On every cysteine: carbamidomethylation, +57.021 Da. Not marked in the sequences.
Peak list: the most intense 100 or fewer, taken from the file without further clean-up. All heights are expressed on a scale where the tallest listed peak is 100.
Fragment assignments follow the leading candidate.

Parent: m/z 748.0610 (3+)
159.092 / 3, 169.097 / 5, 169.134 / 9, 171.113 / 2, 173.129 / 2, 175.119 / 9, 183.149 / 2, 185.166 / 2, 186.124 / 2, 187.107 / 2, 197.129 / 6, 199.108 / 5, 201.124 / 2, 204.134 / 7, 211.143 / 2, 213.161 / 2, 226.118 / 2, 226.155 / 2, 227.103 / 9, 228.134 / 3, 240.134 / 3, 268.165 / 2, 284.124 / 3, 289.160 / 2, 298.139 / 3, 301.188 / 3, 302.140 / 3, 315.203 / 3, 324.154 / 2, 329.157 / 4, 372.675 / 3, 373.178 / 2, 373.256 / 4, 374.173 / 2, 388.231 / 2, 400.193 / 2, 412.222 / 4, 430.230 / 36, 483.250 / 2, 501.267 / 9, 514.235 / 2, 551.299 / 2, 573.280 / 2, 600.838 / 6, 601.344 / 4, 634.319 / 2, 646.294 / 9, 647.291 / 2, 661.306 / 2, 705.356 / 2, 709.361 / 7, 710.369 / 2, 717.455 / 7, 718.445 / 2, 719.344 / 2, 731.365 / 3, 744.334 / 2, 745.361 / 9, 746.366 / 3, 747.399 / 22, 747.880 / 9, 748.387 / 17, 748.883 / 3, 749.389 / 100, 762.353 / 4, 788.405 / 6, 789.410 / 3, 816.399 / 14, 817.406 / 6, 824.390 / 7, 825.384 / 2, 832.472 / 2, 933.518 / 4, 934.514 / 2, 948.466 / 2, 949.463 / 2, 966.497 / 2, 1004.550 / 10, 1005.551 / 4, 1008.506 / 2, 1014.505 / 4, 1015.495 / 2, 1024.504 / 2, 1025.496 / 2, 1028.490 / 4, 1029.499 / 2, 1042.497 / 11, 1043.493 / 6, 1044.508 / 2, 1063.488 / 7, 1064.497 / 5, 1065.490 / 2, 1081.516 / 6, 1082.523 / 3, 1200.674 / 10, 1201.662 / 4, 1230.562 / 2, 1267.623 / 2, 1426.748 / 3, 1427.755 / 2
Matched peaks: 204.13: y2, 301.19: y3, 832.47: y7, 933.52: y8, 1004.55: y9, 1200.67: y11, 600.84: y11++, 329.16: b3, 646.29: b6, 745.36: b7, 816.40: b8, 1042.50: b10, 186.12: y2-H2O, 187.11: y2-NH3, 400.19: b8-NH3++, 788.41: a8, 1014.51: a10, 268.17: int VAP, 298.14: int APE, 324.15: int PEP, 601.34: y11++ isotope, 647.29: b6 isotope, 746.37: b7 isotope, 789.41: a8 isotope, 817.41: b8 isotope, 934.51: y8 isotope, 1005.55: y9 isotope, 1043.49: b10 isotope
Best match: RGDGPYVAPEPVATDLRFPGK
Probability correct: 0.99
Modifications: none
Chemical formula: C101H156N28O30
Mass error: +3.1 ppm
Explained intensity: 27%
Cleavages seen: 10 of 20
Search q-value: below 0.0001
Source protein: Redoxin domain-containing protein (OGH68_19025, A0ABY6I928)
Position in protein: 159-179
Order taken from the database: R1-D3, G4-Y6, P9-E10, P11-V12, D15-F18, G20-K21

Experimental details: The origin of the sample is Streptomyces peucetius subsp. caesius. Biomass lysed in SDS buffer, chloroform-methanol precipitation, RapiGest, DTT/iodoacetamide, trypsin digestion, StageTip C18 desalting; nanoLC (HSS T3 C18) on Q Exactive HF, positive DDA, MaxQuant LFQ. The protease here was trypsin. Instrument: Q Exactive HF (fragmentation by HCD).